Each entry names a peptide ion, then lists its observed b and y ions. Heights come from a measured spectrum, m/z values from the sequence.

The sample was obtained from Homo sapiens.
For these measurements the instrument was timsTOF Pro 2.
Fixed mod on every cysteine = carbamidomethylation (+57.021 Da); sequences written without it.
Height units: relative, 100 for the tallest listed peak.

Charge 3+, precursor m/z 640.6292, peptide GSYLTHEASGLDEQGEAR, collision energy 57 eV
mz 175.119 intensity 27 (y1+) | mz 246.156 intensity 48 (y2+) | mz 308.124 intensity 15 (b3+) | mz 330.161 intensity 17 (b6++) | mz 375.199 intensity 21 (y3+) |
mz 432.220 intensity 88 (y4+) | mz 459.220 intensity 13 (y8++) | mz 522.256 intensity 16 (b5+) | mz 560.279 intensity 71 (y5+) | mz 616.283 intensity 14 (b12++) |
mz 631.286 intensity 9 (y12++) | mz 659.315 intensity 20 (b6+) | mz 689.321 intensity 87 (y6+) | mz 699.816 intensity 17 (y13++) | mz 750.340 intensity 21 (y14++) |
mz 788.357 intensity 23 (b7+) | mz 804.348 intensity 100 (y7+) | mz 806.882 intensity 18 (y15++) | mz 859.394 intensity 45 (b8+) | mz 888.413 intensity 19 (y16++) |
mz 917.432 intensity 22 (y8+) | mz 946.427 intensity 16 (b9+) | mz 974.454 intensity 14 (y9+) | mz 1003.448 intensity 15 (b10+) | mz 1061.486 intensity 13 (y10+) |
mz 1116.532 intensity 5 (b11+) | mz 1132.523 intensity 21 (y11+) | mz 1231.559 intensity 13 (b12+) | mz 1261.566 intensity 14 (y12+) | mz 1360.602 intensity 9 (b13+) |
mz 1398.624 intensity 10 (y13+) | mz 1499.672 intensity 2 (y14+) | mz 1545.682 intensity 9 (b15+)

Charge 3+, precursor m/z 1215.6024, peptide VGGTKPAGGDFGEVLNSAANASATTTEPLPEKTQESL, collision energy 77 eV
mz 214.119 intensity 39 (b3+) | mz 315.166 intensity 67 (b4+) | mz 348.177 intensity 27 (y3+) | mz 443.261 intensity 41 (b5+) | mz 494.248 intensity 45 (b11++) |
mz 577.283 intensity 42 (y5+) | mz 587.280 intensity 55 (b13++) | mz 611.351 intensity 25 (b7+) | mz 636.815 intensity 60 (b14++) | mz 668.373 intensity 9 (b8+) |
mz 693.357 intensity 41 (b15++) | mz 705.378 intensity 60 (y6+) | mz 725.394 intensity 32 (b9+) | mz 750.378 intensity 27 (b16++) | mz 787.401 intensity 37 (y14++) |
mz 793.894 intensity 63 (b17++) | mz 829.413 intensity 64 (b18++) | mz 834.420 intensity 59 (y7+) | mz 840.421 intensity 77 (b10+) | mz 864.931 intensity 8 (b19++) |
mz 866.436 intensity 14 (y16++) | mz 901.955 intensity 37 (y17++) | mz 921.953 intensity 47 (b20++) | mz 931.473 intensity 100 (y8+) | mz 957.471 intensity 49 (b21++) |
mz 958.976 intensity 36 (y18++) | mz 987.489 intensity 32 (b11+) | mz 994.495 intensity 31 (y19++) | mz 1000.987 intensity 34 (b22++) | mz 1030.013 intensity 33 (y20++) |
mz 1036.506 intensity 7 (b23++) | mz 1044.511 intensity 32 (b12+) | mz 1044.557 intensity 32 (y9+) | mz 1073.529 intensity 20 (y21++) | mz 1087.030 intensity 37 (b24++) |
mz 1137.553 intensity 40 (b25++) | mz 1141.610 intensity 45 (y10+) | mz 1173.553 intensity 34 (b13+) | mz 1187.093 intensity 42 (y23++) | mz 1252.599 intensity 47 (b27++) |
mz 1270.652 intensity 44 (y11+) | mz 1272.622 intensity 15 (b14+) | mz 1357.667 intensity 39 (b29++) | mz 1371.700 intensity 39 (y12+) | mz 1385.706 intensity 7 (b15+) |
mz 1472.748 intensity 7 (y13+) | mz 1499.749 intensity 30 (b16+) | mz 1517.728 intensity 21 (y30++) | mz 1534.762 intensity 26 (b32++) | mz 1573.796 intensity 26 (y14+) |
mz 1585.286 intensity 34 (b33++) | mz 1586.781 intensity 30 (b17+) | mz 1601.773 intensity 16 (y32++) | mz 1644.833 intensity 30 (y15+) | mz 1649.315 intensity 30 (b34++) |
mz 1657.818 intensity 8 (b18+) | mz 1665.820 intensity 7 (y33++) | mz 1713.837 intensity 37 (b35++) | mz 1728.855 intensity 17 (b19+) | mz 1731.865 intensity 30 (y16+) |
mz 1802.902 intensity 15 (y17+) | mz 1842.898 intensity 23 (b20+) | mz 1913.935 intensity 8 (b21+) | mz 1916.945 intensity 42 (y18+) | mz 1987.982 intensity 30 (y19+)

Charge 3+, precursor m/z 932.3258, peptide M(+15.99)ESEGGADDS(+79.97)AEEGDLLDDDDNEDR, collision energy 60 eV
mz 175.119 intensity 41 (y1+) | mz 277.085 intensity 69 (b2+) | mz 290.146 intensity 47 (y2+) | mz 364.117 intensity 44 (b3+) | mz 382.146 intensity 28 (y6++) |
mz 419.188 intensity 46 (y3+) | mz 493.160 intensity 39 (b4+) | mz 497.173 intensity 31 (y8++) | mz 533.231 intensity 88 (y4+) | mz 550.181 intensity 28 (b5+) |
mz 553.715 intensity 45 (y9++) | mz 607.203 intensity 24 (b6+) | mz 648.258 intensity 62 (y5+) | mz 667.771 intensity 33 (y11++) | mz 678.240 intensity 32 (b7+) |
mz 696.281 intensity 66 (y12++) | mz 760.803 intensity 42 (y13++) | mz 763.285 intensity 47 (y6+) | mz 793.267 intensity 33 (b8+) | mz 860.843 intensity 11 (y15++) |
mz 878.312 intensity 69 (y7+) | mz 908.294 intensity 19 (b9+) | mz 993.339 intensity 100 (y8+) | mz 1075.292 intensity 12 (b10+) | mz 1106.423 intensity 98 (y9+) |
mz 1146.329 intensity 33 (b11+) | mz 1151.909 intensity 23 (y21++) | mz 1219.507 intensity 24 (y10+) | mz 1275.372 intensity 11 (b12+) | mz 1334.534 intensity 13 (y11+) |
mz 1391.556 intensity 17 (y12+) | mz 1404.414 intensity 20 (b13+) | mz 1520.598 intensity 19 (y13+) | mz 1576.463 intensity 11 (b15+) | mz 1649.641 intensity 20 (y14+) |
mz 1689.547 intensity 27 (b16+) | mz 1720.678 intensity 15 (y15+)

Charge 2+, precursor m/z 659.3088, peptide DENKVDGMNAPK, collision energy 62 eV
mz 244.166 intensity 100 (y2+) | mz 315.203 intensity 43 (y3+) | mz 359.120 intensity 45 (b3+) | mz 429.246 intensity 40 (y4+) | mz 487.215 intensity 50 (b4+) |
mz 560.286 intensity 72 (y5+) | mz 586.283 intensity 59 (b5+) | mz 617.308 intensity 54 (y6+) | mz 701.310 intensity 45 (b6+) | mz 732.334 intensity 67 (y7+) |
mz 758.332 intensity 65 (b7+) | mz 831.403 intensity 20 (y8+) | mz 889.372 intensity 28 (b8+) | mz 959.498 intensity 53 (y9+) | mz 1003.415 intensity 35 (b9+) |
mz 1073.541 intensity 40 (y10+) | mz 1074.452 intensity 43 (b10+)

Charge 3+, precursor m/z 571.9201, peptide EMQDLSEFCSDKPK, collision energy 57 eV
mz 244.166 intensity 100 (y2+) | mz 372.261 intensity 38 (y3+) | mz 389.149 intensity 37 (b3+) | mz 441.213 intensity 40 (y7++) | mz 487.287 intensity 21 (y4+) |
mz 504.176 intensity 5 (b4+) | mz 574.320 intensity 49 (y5+) | mz 734.350 intensity 44 (y6+) | mz 881.419 intensity 43 (y7+) | mz 1010.461 intensity 10 (y8+) |
mz 1097.493 intensity 37 (y9+) | mz 1210.577 intensity 23 (y10+) | mz 1325.604 intensity 12 (y11+)

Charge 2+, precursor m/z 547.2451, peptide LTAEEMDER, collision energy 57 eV
mz 175.119 intensity 24 (y1+) | mz 286.176 intensity 21 (b3+) | mz 304.162 intensity 100 (y2+) | mz 415.219 intensity 11 (b4+) | mz 419.188 intensity 5 (y3+) |
mz 550.229 intensity 33 (y4+) | mz 679.272 intensity 60 (y5+) | mz 808.314 intensity 46 (y6+) | mz 879.351 intensity 81 (y7+) | mz 919.371 intensity 6 (b8+) |
mz 980.399 intensity 51 (y8+)

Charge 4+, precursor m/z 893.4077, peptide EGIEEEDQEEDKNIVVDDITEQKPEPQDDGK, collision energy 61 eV
mz 187.071 intensity 92 (b2+) | mz 204.134 intensity 46 (y2+) | mz 300.155 intensity 50 (b3+) | mz 319.161 intensity 30 (y3+) | mz 429.198 intensity 38 (b4+) |
mz 434.188 intensity 33 (y4+) | mz 443.201 intensity 30 (y8++) | mz 507.249 intensity 31 (y9++) | mz 558.241 intensity 18 (b5+) | mz 562.247 intensity 29 (y5+) |
mz 571.278 intensity 11 (y10++) | mz 635.799 intensity 31 (y11++) | mz 659.299 intensity 91 (y6+) | mz 686.323 intensity 37 (y12++) | mz 687.283 intensity 19 (b6+) |
mz 716.292 intensity 43 (b12++) | mz 742.865 intensity 24 (y13++) | mz 773.313 intensity 29 (b13++) | mz 788.342 intensity 38 (y7+) | mz 800.378 intensity 29 (y14++) |
mz 802.310 intensity 22 (b7+) | mz 829.855 intensity 26 (b14++) | mz 857.892 intensity 75 (y15++) | mz 885.395 intensity 100 (y8+) | mz 907.426 intensity 55 (y16++) |
mz 930.369 intensity 5 (b8+) | mz 956.960 intensity 37 (y17++) | mz 1013.490 intensity 15 (y9+) | mz 1013.502 intensity 31 (y18++) | mz 1059.411 intensity 31 (b9+) |
mz 1070.524 intensity 29 (y19++) | mz 1256.606 intensity 32 (y22++) | mz 1270.591 intensity 21 (y11+) | mz 1303.481 intensity 19 (b11+) | mz 1321.127 intensity 24 (y23++) |
mz 1371.639 intensity 5 (y12+) | mz 1385.157 intensity 5 (y24++) | mz 1431.576 intensity 27 (b12+) | mz 1484.723 intensity 6 (y13+) | mz 1545.619 intensity 11 (b13+) |
mz 1658.703 intensity 23 (b14+) | mz 1714.777 intensity 35 (y15+) | mz 1757.771 intensity 17 (b15+) | mz 1813.845 intensity 8 (y16+) | mz 1856.840 intensity 13 (b16+)

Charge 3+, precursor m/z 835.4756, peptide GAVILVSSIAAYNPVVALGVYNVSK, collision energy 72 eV
mz 228.134 intensity 42 (b3+) | mz 341.218 intensity 64 (b4+) | mz 440.250 intensity 44 (y8++) | mz 610.320 intensity 64 (y5+) | mz 709.388 intensity 59 (y6+) |
mz 727.435 intensity 26 (b8+) | mz 766.409 intensity 51 (y7+) | mz 879.493 intensity 100 (y8+) | mz 950.531 intensity 14 (y9+) | mz 1049.599 intensity 76 (y10+) |
mz 1359.763 intensity 15 (y13+) | mz 1593.864 intensity 51 (y15+)

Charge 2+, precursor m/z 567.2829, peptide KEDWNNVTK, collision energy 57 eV
mz 248.160 intensity 100 (y2+) | mz 258.145 intensity 30 (b2+) | mz 347.229 intensity 39 (y3+) | mz 373.172 intensity 72 (b3+) | mz 559.251 intensity 32 (b4+) |
mz 575.315 intensity 31 (y5+) | mz 673.294 intensity 35 (b5+) | mz 761.394 intensity 29 (y6+) | mz 787.337 intensity 39 (b6+) | mz 886.405 intensity 18 (b7+)

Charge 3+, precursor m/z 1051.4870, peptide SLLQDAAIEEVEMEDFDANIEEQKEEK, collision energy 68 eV
mz 201.123 intensity 46 (b2+) | mz 276.155 intensity 44 (y2+) | mz 405.198 intensity 43 (y3+) | mz 533.293 intensity 41 (y4+) | mz 557.293 intensity 52 (b5+) |
mz 628.330 intensity 7 (b6+) | mz 661.352 intensity 38 (y5+) | mz 699.367 intensity 45 (b7+) | mz 790.394 intensity 84 (y6+) | mz 797.865 intensity 41 (y13++) |
mz 812.451 intensity 28 (b8+) | mz 919.437 intensity 56 (y7+) | mz 941.494 intensity 21 (b9+) | mz 992.428 intensity 47 (y16++) | mz 1032.521 intensity 30 (y8+) |
mz 1041.962 intensity 28 (y17++) | mz 1106.484 intensity 51 (y18++) | mz 1146.564 intensity 15 (y9+) | mz 1169.605 intensity 52 (b11+) | mz 1171.005 intensity 44 (y19++) |
mz 1227.547 intensity 70 (y20++) | mz 1263.065 intensity 72 (y21++) | mz 1298.584 intensity 50 (y22++) | mz 1298.647 intensity 21 (b12+) | mz 1356.097 intensity 100 (y23++) |
mz 1420.127 intensity 41 (y24++) | mz 1476.669 intensity 42 (y25++) | mz 1594.723 intensity 50 (y13+) | mz 1723.766 intensity 29 (y14+) | mz 1854.806 intensity 14 (y15+)

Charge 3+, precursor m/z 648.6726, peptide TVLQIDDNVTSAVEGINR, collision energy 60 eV
mz 201.123 intensity 73 (b2+) | mz 289.162 intensity 71 (y2+) | mz 314.207 intensity 51 (b3+) | mz 344.193 intensity 60 (y6++) | mz 402.246 intensity 39 (y3+) |
mz 442.266 intensity 20 (b4+) | mz 459.267 intensity 76 (y4+) | mz 580.307 intensity 60 (y11++) | mz 588.310 intensity 100 (y5+) | mz 687.378 intensity 44 (y6+) |
mz 758.416 intensity 33 (y7+) | mz 785.404 intensity 40 (b7+) | mz 845.448 intensity 43 (y8+) | mz 872.447 intensity 21 (y16++) | mz 899.447 intensity 37 (b8+) |
mz 946.495 intensity 46 (y9+) | mz 998.515 intensity 43 (b9+) | mz 1045.564 intensity 16 (y10+) | mz 1502.745 intensity 31 (y14+)

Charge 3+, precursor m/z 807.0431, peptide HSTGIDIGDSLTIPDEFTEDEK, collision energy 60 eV
mz 391.182 intensity 55 (y3+) | mz 492.225 intensity 100 (b10++) | mz 496.251 intensity 35 (b5+) | mz 611.278 intensity 54 (b6+) | mz 621.273 intensity 81 (y5+) |
mz 724.362 intensity 17 (b7+) | mz 896.411 intensity 60 (b9+) | mz 1109.463 intensity 46 (y9+) | mz 1197.575 intensity 35 (b12+) | mz 1310.659 intensity 39 (b13+) |
mz 1323.595 intensity 47 (y11+)

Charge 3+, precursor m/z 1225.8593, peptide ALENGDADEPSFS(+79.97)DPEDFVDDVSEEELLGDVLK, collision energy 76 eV
mz 260.197 intensity 38 (y2+) | mz 314.171 intensity 52 (b3+) | mz 359.265 intensity 59 (y3+) | mz 428.214 intensity 37 (b4+) | mz 474.292 intensity 42 (y4+) |
mz 485.235 intensity 17 (b5+) | mz 531.314 intensity 100 (y5+) | mz 600.262 intensity 62 (b6+) | mz 616.324 intensity 56 (y11++) | mz 644.398 intensity 35 (y6+) |
mz 671.299 intensity 28 (b7+) | mz 757.482 intensity 24 (y7+) | mz 786.326 intensity 49 (b8+) | mz 886.524 intensity 36 (y8+) | mz 903.954 intensity 38 (y16++) |
mz 915.369 intensity 46 (b9+) | mz 1012.422 intensity 34 (b10+) | mz 1015.567 intensity 38 (y9+) | mz 1099.454 intensity 15 (b11+) | mz 1144.610 intensity 15 (y10+) |
mz 1231.642 intensity 46 (y11+) | mz 1246.522 intensity 13 (b12+) | mz 1330.710 intensity 44 (y12+) | mz 1332.578 intensity 44 (y23++) | mz 1381.104 intensity 74 (y24++) |
mz 1445.626 intensity 48 (y25++) | mz 1445.737 intensity 19 (y13+) | mz 1503.139 intensity 42 (y26++) | mz 1528.547 intensity 21 (b14+) | mz 1560.764 intensity 37 (y14+) |
mz 1659.832 intensity 21 (y15+) | mz 1681.703 intensity 15 (y30++) | mz 1754.643 intensity 42 (b16+) | mz 1806.901 intensity 24 (y16+) | mz 1869.670 intensity 30 (b17+) |
mz 1921.928 intensity 13 (y17+)

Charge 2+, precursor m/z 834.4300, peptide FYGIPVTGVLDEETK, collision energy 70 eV
mz 248.160 intensity 17 (y2+) | mz 311.139 intensity 53 (b2+) | mz 368.160 intensity 73 (b3+) | mz 377.203 intensity 12 (y3+) | mz 481.245 intensity 18 (b4+) |
mz 506.246 intensity 5 (y4+) | mz 621.273 intensity 14 (y5+) | mz 734.357 intensity 23 (y6+) | mz 833.425 intensity 14 (y7+) | mz 835.435 intensity 8 (b8+) |
mz 890.447 intensity 35 (y8+) | mz 991.494 intensity 27 (y9+) | mz 1090.563 intensity 9 (y10+) | mz 1162.614 intensity 10 (b11+) | mz 1187.615 intensity 100 (y11+) |
mz 1300.699 intensity 9 (y12+) | mz 1357.721 intensity 5 (y13+) | mz 1420.699 intensity 11 (b13+)